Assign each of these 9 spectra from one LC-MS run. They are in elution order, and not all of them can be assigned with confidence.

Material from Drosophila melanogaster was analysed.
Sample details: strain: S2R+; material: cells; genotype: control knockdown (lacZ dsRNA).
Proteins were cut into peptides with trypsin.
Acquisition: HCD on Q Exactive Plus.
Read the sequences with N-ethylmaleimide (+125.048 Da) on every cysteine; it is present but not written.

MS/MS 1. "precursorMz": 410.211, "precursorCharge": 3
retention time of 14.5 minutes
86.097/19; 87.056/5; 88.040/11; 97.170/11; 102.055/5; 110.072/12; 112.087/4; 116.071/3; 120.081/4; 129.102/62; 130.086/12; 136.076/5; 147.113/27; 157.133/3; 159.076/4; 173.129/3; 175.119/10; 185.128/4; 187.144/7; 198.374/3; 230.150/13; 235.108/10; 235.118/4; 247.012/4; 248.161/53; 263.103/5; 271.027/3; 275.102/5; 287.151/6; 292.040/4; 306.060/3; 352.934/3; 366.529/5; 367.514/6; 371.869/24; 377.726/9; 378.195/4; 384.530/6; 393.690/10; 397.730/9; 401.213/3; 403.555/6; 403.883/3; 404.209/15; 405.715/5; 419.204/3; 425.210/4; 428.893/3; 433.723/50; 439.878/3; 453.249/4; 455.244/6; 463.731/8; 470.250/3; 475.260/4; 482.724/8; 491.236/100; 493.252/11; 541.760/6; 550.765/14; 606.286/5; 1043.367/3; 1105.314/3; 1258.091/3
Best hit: DFRPGHRDTK
How sure: 80%
Peaks accounted for: [(88.040, "a1"), (110.072, "imm H"), (112.087, "imm R-NH3"), (116.071, "y2-NH3(2+)"), (120.081, "imm F"), (129.102, "y1-H2O"), (130.086, "y1-NH3"), (147.113, "y1"), (230.150, "y2-H2O"), (235.108, "a2"), (248.161, "y2"), (263.103, "b2"), (371.869, "y9(3+)"), (404.209, "precursor-H2O(3+)"), (405.715, "y7(2+)"), (419.204, "b3"), (425.210, "b7-NH3(2+)"), (433.723, "b7(2+)"), (482.724, "b8-NH3(2+)"), (491.236, "b8(2+)"), (541.760, "b9(2+)")]

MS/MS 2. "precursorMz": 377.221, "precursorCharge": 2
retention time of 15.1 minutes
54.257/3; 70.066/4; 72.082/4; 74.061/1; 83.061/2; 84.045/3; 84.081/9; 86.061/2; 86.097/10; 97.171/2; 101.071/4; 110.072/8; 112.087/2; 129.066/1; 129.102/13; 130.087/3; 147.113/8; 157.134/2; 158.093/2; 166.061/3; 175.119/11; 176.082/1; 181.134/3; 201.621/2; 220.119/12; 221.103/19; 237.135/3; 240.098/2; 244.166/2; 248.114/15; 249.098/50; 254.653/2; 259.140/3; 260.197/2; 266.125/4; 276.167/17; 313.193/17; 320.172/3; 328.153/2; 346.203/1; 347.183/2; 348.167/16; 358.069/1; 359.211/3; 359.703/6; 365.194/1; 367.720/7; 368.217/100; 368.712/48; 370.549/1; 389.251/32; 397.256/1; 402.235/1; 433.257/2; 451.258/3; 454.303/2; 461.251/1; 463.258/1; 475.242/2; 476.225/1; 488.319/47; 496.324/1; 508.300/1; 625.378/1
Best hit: unknown

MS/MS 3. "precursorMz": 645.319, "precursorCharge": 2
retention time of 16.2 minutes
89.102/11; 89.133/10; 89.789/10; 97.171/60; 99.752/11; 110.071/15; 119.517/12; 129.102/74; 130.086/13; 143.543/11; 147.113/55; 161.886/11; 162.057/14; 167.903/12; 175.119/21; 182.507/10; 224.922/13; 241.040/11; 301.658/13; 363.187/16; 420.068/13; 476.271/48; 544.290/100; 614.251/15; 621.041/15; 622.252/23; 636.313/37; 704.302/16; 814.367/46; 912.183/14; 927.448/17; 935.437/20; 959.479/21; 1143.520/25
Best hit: SDKPRDDISEK
How sure: 85%
Molecular formula: C52H88N16O22 | Calculated monoisotopic mass: 1288.6259 Da | Share of listed intensity explained: 56% | Protein's organism: Drosophila melanogaster | Residues whose order the peaks leave open: S1-D2, P4-D7, S9-E10
Peaks accounted for: [(129.102, "y1-H2O"), (130.086, "y1-NH3"), (147.113, "y1"), (363.187, "y3"), (476.271, "y4"), (544.290, "y9(2+)"), (636.313, "precursor-H2O(2+)"), (814.367, "b7"), (927.448, "b8"), (959.479, "y8"), (1143.520, "b10")]

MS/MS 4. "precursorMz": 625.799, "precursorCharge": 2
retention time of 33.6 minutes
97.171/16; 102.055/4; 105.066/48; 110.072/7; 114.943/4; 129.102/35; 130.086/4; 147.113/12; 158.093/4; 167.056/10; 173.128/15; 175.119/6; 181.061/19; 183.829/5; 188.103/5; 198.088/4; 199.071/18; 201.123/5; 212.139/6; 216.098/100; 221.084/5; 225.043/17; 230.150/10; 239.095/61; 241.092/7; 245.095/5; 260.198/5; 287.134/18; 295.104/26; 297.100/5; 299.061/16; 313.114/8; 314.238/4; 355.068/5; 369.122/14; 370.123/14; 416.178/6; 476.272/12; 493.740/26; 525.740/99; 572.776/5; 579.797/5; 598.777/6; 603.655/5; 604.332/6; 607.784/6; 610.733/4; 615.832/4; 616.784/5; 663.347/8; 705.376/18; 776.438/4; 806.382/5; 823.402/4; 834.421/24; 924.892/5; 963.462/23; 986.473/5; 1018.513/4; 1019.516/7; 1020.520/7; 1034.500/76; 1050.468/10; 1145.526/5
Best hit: unknown

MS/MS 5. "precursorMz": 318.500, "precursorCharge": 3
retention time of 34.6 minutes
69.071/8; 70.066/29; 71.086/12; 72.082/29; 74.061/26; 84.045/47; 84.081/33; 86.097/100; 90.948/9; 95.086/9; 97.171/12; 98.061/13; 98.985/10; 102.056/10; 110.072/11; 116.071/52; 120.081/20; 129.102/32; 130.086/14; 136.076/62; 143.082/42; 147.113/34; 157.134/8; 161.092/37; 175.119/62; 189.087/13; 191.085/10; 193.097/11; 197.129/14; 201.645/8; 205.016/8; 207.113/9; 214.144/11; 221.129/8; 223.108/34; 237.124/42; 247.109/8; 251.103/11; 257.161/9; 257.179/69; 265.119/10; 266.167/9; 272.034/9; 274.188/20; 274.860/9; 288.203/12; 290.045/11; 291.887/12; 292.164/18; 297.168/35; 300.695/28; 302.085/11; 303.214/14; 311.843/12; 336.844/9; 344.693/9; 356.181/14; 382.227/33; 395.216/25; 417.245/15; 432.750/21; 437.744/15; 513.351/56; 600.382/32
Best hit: M[Oxidation]QFEVRK
How sure: 25%
Peaks accounted for: [(72.082, "imm V"), (74.061, "y1(2+)"), (84.045, "imm E-H2O"), (84.081, "imm K-NH3"), (102.056, "imm E"), (120.081, "imm F"), (129.102, "y1-H2O"), (130.086, "y1-NH3"), (147.113, "y1"), (201.645, "y3(2+)"), (257.161, "y4-H2O(2+)"), (266.167, "y4(2+)"), (297.168, "precursor-CH4SO(3+)"), (303.214, "y2"), (395.216, "y6-NH3(2+)")]

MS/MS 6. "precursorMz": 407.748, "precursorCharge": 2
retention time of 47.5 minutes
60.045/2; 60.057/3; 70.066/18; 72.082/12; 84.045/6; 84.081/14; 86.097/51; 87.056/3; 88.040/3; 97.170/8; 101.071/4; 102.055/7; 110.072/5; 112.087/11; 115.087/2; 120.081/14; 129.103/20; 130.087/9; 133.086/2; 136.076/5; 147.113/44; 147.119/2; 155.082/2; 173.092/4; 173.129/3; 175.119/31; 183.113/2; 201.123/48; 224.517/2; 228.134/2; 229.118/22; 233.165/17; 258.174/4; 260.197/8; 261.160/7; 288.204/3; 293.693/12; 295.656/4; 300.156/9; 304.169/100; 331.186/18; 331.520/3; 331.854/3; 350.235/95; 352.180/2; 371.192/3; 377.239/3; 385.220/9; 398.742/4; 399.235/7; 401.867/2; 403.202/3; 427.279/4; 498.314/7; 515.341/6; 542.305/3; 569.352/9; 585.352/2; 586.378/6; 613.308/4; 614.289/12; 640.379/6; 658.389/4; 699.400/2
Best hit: DLAAIRR
How sure: 55%
Peaks accounted for: [(86.097, "imm L/I"), (88.040, "a1"), (112.087, "imm R-NH3"), (175.119, "y1"), (201.123, "a2"), (229.118, "b2"), (258.174, "y4(2+)"), (293.693, "y5(2+)"), (300.156, "b3"), (350.235, "y6(2+)"), (371.192, "b4"), (398.742, "precursor-H2O(2+)"), (399.235, "precursor-NH3(2+)"), (427.279, "y3-NH3"), (498.314, "y4-NH3"), (515.341, "y4"), (569.352, "y5-NH3"), (586.378, "y5"), (640.379, "b6")]

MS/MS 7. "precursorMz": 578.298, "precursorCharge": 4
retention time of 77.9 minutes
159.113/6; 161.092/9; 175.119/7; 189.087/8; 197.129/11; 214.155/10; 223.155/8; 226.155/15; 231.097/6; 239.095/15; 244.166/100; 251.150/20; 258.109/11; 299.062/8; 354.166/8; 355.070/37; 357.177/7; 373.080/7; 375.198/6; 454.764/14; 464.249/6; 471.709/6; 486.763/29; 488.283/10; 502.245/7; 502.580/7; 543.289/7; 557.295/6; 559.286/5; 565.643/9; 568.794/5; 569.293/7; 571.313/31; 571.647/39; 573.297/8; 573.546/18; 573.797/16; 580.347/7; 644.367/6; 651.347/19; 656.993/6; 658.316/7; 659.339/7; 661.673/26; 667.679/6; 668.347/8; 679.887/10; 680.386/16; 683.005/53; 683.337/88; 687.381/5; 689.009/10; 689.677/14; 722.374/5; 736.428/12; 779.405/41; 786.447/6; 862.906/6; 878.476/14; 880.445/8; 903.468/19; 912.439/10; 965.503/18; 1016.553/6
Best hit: none found
Part of the spectrum fits: TSSVQYLAER (2+, m/z 577.30): y1 175.119, b2 189.087, y3 375.198, y4 488.283, y5 651.347, y6 779.405, y7 878.476, y8 965.503

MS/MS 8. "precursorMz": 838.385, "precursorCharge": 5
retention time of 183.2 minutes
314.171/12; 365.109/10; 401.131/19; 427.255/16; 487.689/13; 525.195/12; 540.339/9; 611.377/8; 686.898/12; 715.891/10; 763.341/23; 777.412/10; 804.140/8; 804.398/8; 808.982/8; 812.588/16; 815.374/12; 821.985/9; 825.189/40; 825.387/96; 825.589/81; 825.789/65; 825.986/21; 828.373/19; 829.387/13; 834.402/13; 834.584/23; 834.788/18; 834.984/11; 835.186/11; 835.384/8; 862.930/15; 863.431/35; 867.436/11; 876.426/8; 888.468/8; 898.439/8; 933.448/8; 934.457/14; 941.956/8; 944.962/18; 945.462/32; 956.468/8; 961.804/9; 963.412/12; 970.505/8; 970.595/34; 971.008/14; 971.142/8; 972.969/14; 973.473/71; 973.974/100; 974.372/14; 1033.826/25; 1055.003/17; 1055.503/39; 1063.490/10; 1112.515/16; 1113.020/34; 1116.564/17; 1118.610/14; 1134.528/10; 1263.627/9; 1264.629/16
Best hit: not identified

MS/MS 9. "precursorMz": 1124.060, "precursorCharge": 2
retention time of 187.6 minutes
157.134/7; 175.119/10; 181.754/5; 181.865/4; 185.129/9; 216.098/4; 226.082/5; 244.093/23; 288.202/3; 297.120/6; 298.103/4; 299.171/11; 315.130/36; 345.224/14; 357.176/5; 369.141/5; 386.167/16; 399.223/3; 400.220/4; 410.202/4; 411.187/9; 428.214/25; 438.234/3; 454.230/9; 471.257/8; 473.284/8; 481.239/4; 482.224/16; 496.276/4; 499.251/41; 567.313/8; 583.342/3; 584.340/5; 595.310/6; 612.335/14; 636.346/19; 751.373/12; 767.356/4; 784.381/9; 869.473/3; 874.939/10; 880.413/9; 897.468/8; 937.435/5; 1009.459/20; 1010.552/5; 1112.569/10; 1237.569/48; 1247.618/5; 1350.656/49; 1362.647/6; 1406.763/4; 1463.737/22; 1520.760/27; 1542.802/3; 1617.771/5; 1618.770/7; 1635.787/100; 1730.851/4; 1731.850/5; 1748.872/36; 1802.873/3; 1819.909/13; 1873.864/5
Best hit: no confident match